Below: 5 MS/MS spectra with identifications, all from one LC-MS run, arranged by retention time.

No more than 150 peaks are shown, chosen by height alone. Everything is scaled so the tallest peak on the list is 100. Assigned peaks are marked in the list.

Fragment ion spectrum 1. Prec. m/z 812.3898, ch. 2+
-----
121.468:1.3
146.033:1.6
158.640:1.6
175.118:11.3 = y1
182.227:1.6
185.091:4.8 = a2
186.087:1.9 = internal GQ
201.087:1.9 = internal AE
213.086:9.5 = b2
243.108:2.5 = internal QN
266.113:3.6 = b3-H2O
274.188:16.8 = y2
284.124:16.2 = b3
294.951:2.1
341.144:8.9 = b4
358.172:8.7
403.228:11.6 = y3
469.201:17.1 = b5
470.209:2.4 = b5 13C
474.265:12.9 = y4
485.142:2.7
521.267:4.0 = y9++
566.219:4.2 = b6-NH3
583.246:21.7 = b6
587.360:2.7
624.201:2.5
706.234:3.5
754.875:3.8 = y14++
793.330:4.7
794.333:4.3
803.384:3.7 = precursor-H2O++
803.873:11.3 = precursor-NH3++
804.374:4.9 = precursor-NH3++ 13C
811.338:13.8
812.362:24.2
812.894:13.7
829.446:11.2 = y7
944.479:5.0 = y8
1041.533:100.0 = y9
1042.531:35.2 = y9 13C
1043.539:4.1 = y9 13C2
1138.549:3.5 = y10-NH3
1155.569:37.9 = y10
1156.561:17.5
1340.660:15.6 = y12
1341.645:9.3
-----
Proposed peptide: DPAGQNPDNQLAEVR (confident, 99%)
Mass error: +0.1 ppm
Intensity explained: 77%

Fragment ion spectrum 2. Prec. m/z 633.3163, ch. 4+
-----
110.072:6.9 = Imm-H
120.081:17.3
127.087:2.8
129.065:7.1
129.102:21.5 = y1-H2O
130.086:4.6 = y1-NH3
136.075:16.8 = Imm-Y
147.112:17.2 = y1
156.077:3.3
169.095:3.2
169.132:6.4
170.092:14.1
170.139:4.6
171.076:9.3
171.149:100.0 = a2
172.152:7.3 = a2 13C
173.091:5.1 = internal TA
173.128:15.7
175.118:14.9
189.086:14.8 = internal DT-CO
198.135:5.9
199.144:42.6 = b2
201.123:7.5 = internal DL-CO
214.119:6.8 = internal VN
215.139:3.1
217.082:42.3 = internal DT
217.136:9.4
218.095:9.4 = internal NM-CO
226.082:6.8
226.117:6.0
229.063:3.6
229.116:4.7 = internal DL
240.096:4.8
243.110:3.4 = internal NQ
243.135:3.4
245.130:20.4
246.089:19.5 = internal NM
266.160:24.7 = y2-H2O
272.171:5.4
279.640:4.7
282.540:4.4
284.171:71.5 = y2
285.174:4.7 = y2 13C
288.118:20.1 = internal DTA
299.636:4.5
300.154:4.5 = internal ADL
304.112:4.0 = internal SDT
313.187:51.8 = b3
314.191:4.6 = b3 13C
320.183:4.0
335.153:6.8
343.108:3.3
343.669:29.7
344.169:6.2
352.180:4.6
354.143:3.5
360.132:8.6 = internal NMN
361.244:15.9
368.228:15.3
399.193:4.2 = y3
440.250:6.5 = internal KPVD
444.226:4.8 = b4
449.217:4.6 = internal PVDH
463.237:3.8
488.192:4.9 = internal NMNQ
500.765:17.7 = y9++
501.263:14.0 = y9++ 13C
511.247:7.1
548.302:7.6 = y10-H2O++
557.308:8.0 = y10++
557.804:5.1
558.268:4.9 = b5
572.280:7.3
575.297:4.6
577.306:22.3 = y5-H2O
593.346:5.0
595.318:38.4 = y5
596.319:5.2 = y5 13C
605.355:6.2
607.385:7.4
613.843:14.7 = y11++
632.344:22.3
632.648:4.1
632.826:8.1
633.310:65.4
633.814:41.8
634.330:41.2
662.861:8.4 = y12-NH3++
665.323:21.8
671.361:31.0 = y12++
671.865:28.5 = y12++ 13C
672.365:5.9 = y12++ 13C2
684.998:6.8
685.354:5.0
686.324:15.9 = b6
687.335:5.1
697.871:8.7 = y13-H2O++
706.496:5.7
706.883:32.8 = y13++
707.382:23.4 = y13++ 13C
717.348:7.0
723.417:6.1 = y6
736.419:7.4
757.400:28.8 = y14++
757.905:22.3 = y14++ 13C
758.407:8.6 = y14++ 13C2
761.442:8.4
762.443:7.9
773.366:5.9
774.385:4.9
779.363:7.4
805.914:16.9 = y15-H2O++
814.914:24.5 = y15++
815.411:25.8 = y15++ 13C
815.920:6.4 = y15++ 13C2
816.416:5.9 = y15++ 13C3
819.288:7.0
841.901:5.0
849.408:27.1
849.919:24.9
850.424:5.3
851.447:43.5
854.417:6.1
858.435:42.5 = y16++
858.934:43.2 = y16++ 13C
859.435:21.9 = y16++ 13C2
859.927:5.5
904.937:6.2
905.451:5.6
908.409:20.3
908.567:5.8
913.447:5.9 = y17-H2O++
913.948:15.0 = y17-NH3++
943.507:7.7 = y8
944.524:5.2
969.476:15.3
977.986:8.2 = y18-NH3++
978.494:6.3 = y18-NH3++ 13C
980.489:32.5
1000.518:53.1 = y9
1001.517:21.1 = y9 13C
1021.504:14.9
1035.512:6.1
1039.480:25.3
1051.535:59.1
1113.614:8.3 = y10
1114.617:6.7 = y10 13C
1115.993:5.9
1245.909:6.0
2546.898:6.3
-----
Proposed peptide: VVNMNQQSDTADLLGGYKPVDHK at M+1 (probable, 90%)
Intensity explained: 57%

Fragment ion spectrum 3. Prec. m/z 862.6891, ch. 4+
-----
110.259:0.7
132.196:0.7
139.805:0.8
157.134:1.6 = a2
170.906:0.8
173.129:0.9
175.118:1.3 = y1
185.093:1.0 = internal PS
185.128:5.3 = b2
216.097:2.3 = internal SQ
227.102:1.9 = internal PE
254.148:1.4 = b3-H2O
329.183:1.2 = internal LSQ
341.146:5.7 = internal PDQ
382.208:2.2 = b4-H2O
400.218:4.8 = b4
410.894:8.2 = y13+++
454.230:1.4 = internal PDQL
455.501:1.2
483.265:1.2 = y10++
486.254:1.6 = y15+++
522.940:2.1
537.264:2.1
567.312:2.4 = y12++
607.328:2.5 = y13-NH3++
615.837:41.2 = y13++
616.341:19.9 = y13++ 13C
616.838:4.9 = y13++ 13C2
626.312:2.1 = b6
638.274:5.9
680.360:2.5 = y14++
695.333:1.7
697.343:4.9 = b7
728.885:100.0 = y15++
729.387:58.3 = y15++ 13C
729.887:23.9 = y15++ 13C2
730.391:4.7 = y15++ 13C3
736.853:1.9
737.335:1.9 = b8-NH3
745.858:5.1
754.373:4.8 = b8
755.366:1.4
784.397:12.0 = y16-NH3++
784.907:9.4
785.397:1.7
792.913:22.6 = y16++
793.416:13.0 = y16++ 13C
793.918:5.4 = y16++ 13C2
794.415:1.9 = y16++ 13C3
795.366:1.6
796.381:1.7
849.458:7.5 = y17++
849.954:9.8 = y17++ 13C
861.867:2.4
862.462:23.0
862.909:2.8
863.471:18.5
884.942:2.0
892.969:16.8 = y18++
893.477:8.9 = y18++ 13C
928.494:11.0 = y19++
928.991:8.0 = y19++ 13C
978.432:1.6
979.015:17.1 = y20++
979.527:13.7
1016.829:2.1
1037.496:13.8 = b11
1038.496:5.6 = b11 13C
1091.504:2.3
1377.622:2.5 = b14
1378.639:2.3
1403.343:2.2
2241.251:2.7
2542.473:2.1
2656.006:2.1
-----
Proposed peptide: ALSQPEAGPGEPDQLTASLQPEPPAPARPSAGGPR at M+1 (probable, 90%)
Intensity explained: 80%

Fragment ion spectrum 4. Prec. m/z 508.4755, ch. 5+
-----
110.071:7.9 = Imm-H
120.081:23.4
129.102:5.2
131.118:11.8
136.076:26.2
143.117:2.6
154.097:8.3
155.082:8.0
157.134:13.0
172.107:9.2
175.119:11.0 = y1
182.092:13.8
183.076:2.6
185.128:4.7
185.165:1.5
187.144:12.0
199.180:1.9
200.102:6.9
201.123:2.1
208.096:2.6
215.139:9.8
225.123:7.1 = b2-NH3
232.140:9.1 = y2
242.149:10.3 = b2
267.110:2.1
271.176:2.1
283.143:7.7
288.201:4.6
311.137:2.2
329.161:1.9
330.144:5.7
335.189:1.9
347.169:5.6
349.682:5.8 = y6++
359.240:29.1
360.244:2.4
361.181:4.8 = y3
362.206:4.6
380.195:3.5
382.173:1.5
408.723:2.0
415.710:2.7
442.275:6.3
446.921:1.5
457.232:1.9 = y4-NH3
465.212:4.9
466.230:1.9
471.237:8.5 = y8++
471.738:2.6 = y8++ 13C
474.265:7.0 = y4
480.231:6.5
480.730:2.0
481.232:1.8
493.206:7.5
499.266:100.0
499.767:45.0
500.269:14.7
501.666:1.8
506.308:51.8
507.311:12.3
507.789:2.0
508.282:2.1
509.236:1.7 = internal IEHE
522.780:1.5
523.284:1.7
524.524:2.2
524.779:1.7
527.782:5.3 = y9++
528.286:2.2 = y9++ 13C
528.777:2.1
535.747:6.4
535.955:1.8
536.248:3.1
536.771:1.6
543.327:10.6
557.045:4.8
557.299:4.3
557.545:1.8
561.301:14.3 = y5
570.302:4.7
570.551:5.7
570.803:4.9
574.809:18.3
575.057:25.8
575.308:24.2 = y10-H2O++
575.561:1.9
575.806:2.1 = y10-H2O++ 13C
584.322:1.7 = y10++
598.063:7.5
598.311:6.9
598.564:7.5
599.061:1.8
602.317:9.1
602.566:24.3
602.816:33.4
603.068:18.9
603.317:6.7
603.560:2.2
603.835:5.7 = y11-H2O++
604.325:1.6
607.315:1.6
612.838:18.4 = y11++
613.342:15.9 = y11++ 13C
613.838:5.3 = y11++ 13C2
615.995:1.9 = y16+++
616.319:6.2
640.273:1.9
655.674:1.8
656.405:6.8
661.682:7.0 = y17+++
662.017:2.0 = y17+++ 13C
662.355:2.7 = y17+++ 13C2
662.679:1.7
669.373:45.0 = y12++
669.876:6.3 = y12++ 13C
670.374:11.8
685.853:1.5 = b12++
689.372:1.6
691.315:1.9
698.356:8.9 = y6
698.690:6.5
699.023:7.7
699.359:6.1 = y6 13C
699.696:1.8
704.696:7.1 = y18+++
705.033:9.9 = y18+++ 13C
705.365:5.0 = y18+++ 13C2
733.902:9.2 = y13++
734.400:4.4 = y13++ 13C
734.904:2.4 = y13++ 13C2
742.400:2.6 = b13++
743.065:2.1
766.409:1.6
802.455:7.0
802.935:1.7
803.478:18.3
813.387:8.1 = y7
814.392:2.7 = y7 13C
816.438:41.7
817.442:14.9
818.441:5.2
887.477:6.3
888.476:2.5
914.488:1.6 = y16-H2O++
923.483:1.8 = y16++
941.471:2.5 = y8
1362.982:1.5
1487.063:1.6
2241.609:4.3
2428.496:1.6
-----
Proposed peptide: LQAIEHELHELGLLKDHSLEGR at M+1 (probable, 90%)
Intensity explained: 26%

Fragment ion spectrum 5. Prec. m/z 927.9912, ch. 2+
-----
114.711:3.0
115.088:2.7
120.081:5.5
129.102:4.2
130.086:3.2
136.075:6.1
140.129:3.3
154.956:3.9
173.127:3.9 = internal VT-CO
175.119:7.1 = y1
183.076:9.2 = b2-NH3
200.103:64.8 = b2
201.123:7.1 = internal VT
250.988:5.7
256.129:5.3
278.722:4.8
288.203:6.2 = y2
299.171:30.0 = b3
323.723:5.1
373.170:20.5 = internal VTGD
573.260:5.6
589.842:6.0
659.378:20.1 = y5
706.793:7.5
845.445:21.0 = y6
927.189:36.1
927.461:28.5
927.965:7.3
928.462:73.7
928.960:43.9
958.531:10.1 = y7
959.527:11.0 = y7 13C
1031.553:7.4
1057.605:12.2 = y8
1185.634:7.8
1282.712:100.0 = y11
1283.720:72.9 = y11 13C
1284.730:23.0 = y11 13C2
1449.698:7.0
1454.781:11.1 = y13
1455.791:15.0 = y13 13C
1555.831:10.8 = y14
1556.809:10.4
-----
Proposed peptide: AQVTGDPGAVLWLEEIR at M+1 (probable, 90%)
Intensity explained: 61%

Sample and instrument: Species of origin: Homo sapiens. The protease used was trypsin. Dissociation method: HCD.